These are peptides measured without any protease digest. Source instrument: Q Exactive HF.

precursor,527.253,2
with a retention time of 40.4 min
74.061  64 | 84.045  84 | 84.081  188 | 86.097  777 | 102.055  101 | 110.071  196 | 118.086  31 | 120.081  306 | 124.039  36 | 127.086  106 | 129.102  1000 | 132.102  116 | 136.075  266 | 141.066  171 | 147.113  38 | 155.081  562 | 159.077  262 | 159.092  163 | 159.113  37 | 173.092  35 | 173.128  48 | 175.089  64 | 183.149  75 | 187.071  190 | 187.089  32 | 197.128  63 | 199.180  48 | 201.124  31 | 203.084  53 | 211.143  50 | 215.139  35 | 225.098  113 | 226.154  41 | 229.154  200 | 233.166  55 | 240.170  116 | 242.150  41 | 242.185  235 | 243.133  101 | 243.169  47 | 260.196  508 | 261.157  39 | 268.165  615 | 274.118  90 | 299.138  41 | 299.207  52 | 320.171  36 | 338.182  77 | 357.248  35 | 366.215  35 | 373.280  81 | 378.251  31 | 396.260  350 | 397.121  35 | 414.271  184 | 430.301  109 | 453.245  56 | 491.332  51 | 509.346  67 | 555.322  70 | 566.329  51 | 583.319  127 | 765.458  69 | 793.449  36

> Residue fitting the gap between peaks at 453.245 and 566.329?
A difference of 113.084 is observed; it matches leucine or isoleucine (L/I), residue mass 113.084.

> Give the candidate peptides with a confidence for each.
GEDWLSHPL, 99%

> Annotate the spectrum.
- 84.045: imm(E-H2O)
- 86.097: imm(L/I)
- 102.055: imm(E)
- 110.071: imm(H)
- 132.102: y1
- 159.077: a2
- 159.092: imm(W)
- 187.071: b2
- 211.143: y2-H2O
- 229.154: y2
- 320.171: int(LSH-H2O)
- 338.182: int(LSH)
- 366.215: y3
- 453.245: y4
- 566.329: y5

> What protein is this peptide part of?
Mini-chromosome maintenance complex-binding protein (MCMBP, Q9BTE3), residues 4 to 12.